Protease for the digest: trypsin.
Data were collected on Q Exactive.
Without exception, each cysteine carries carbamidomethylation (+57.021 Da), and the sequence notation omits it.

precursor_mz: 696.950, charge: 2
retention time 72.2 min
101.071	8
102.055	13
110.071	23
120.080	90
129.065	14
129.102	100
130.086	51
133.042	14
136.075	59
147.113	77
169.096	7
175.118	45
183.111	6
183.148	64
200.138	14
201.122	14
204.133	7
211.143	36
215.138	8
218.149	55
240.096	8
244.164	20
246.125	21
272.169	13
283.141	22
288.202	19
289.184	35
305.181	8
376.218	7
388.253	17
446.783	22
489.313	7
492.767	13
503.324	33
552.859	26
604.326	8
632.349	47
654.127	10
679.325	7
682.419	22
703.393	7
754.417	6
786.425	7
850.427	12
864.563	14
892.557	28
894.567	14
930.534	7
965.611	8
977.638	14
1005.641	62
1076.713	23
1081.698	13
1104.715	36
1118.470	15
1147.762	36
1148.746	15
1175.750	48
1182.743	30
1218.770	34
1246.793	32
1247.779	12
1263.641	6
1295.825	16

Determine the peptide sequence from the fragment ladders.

The neutral mass is 1391.885 Da for the 2+ precursor at m/z 696.950.

Reading the y ions from the C-terminus, with water plus a proton (19.018) as the start:
y1 147.113: +128.095 = K
y2 218.149: +71.036 = A
y3 289.184: +71.035 = A
y4 388.253: +99.069 = V
y ion 1081.698: +693.445 = a gap, not read here
y ion 1182.743: +101.045 = T
y ion 1295.825: +113.082 = L/I
Last y ion to whole peptide (MH+): 97.07 = P

b-ion ladder, read starting at the N-terminus, from a single proton (1.007):
b2 211.143: +210.136 = a gap (could be L/I + P, in either order)
b ion 682.419: +471.276 = a gap, not read here
b ion 892.557: +210.138 = a gap (could be L/I + P, in either order)
b ion 1005.641: +113.084 = L/I
b ion 1104.715: +99.074 = V
b ion 1175.750: +71.035 = A
b ion 1246.793: +71.043 = A
MH+ less water exceeds the last b ion by 128.09, corresponding to K

b 682.419 plus y 1081.698 differs from the neutral mass plus two protons by 370.22 = a gap, not read here

Sequence with mass gaps: PLT<370.22><210.138>LVAAK. L = Leu or Ile.

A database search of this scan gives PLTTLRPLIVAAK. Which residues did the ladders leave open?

TLR accounts for the 370.22 gap (calc. 370.233).
PL accounts for the 210.138 gap (calc. 210.137).
Peptide mass: 1391.886 Da (calculated).

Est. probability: 99%
Assignments:
y1-H2O: 129.102
y1-NH3: 130.086
y1: 147.113
a2: 183.148
y2-H2O: 200.138
y2-NH3: 201.122
b2: 211.143
int. LT: 215.138
y2: 218.149
y3: 289.184
y4: 388.253
b8++: 446.783
b9++: 503.324
b10++: 552.859
b6: 682.419
a8: 864.563
b8: 892.557
b9: 1005.641
a10: 1076.713
y10: 1081.698
b10: 1104.715
b11: 1175.750
y11: 1182.743
b12: 1246.793
y12: 1295.825